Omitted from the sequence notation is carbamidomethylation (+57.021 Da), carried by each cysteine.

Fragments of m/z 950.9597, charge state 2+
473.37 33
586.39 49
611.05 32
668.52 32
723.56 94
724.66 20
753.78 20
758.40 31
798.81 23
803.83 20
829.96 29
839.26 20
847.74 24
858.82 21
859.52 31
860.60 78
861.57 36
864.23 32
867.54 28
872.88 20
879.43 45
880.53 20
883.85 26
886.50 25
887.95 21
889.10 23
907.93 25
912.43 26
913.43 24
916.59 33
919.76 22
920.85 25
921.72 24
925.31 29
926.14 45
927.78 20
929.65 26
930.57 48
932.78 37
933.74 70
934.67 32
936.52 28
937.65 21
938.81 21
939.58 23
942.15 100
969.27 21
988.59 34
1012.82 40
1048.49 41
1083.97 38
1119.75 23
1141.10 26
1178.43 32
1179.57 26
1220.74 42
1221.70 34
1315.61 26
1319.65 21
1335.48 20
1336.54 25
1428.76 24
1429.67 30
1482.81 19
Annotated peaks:
473.37  y4+
586.39  y5+ +L
723.56  y6+ +H
860.60  y7+ +H
988.59  y8+ +Q
1119.75  y9+ +M
1220.74  y10+ +T
611.05  y10++
668.52  y11++ +D
1482.81  y12+ +F
1178.43  b10+
1315.61  b11+ +H
1428.76  b12+ +L
864.23  y14++ or b15++
942.15  parent-H2O++
724.66  y6+ iso1
861.57  y7+ iso1
1179.57  b10+ iso1
1221.70  y10+ iso1
ID: SSMLFDTMQHHLALNR, probability 0.99
Chemical formula: C81H129N25O24S2; Source protein: Microtubule-associated protein 1B (Map1b, P14873); Residues: 1830-1845; Species: Mus musculus

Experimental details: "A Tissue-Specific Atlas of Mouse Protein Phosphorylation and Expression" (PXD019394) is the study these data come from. Sample species: Mus musculus. Sample conditions: run type: fraction series; material: brain; extract: whole proteome, in-gel tryptic digest; fraction: 2. The digesting enzyme was trypsin. Instrument: LTQ Orbitrap; fragmentation: CID. Fragment masses are of low resolution, good to about 0.5 m/z.